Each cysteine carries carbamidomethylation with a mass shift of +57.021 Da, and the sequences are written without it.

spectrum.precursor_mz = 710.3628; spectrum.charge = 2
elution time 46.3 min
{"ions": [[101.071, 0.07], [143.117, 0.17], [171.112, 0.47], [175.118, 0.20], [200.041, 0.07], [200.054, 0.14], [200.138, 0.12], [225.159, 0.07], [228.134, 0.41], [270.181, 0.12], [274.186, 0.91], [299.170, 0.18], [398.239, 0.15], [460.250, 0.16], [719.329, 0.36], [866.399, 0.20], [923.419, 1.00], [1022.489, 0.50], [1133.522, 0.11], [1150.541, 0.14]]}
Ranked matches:
1. VAVQVGFGSDADVR (99%)
Formula: C61H98N18O21
Precursor error: -3.1 ppm
Bonds covered: 9 of 13
Source protein: Sodium/potassium-transporting ATPase subunit beta-3 (ATP1B3, Q3T0C6)
Location: 231-244
Precursor neutral mass: 1418.711 Da
Peptide ends: one end was not made by the enzyme
Order taken from the database: V1-A2, G8-D10, A11-D12
Ion assignments: 101.071 (imm(Q)) | 143.117 (a2) | 171.112 (b2) | 175.118 (y1) | 200.138 (int(VQ-CO)) | 228.134 (int(VQ)) | 270.181 (b3) | 274.186 (y2) | 299.170 (int(AVQ)) | 398.239 (b4) | 460.250 (y4) | 719.329 (y7) | 866.399 (y8) | 923.419 (y9) | 1022.489 (y10) | 1133.522 (y11-NH3) | 1150.541 (y11)

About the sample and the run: The sample was obtained from Bos taurus. Experimental condition: strain: TBL20 (BL20 infected with Theileria annulata Hissar); material: extracellular vesicles from culture supernatant; treatment: Theileria annulata infection; time: 12 hours conditioning; medium: RPMI with 20% EV-depleted fetal calf serum; extract: ultracentrifugation EV pellet, tryptic digest. Digestion enzyme: trypsin. The measurements were made on Q Exactive.